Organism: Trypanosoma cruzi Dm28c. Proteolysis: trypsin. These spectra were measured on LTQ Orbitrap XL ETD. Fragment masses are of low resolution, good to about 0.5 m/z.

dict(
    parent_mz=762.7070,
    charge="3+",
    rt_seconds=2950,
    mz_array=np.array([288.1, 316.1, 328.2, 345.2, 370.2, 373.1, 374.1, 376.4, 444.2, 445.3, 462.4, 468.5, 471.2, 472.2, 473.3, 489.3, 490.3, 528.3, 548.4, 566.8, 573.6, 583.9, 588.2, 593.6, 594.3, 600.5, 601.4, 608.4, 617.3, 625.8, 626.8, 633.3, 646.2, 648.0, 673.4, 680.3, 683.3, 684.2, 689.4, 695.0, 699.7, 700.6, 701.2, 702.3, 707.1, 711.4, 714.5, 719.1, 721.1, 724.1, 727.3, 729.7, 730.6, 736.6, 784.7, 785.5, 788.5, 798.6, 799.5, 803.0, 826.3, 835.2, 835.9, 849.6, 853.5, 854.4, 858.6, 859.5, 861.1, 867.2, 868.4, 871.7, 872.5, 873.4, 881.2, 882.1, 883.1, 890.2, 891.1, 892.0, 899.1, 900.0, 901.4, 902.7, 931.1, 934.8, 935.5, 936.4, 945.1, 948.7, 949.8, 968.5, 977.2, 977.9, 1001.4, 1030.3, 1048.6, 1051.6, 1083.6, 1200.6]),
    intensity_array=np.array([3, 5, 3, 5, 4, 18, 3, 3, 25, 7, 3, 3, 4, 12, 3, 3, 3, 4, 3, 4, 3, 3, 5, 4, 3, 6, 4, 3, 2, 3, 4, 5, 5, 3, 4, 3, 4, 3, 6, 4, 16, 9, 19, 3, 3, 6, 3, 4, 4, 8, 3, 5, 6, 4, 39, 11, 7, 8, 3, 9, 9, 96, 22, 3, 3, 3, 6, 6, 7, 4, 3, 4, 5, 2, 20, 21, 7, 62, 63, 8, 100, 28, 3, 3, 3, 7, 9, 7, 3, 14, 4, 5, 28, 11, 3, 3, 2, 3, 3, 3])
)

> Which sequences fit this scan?
#1 EGFGVQTGLM(ox)TTIHSYTATQK (prob. 0.99)

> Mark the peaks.
899.1 -> y(16)++; 835.2 -> y(15)++; 784.7 -> y(14)++; 977.2 -> y(18)++; 701.2 -> b(7)-H2O; 373.1 -> b(4)-H2O; 699.7 -> y(12)++; 948.7 -> y(17)++; 472.2 -> b(5)-H2O; 826.3 -> y(15)-H2O++ or y(15)-NH3++; 935.5 -> y(8); 711.4 -> y(6); 374.1 -> b(4)-H2O isotope; 548.4 -> y(5); 473.3 -> b(5)-H2O isotope; 1048.6 -> y(9)

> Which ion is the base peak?
At m/z 899.1 the ion is y(16)++, which denotes the last 16 residues (QTGLMTTIHSYTATQK), charge 2+.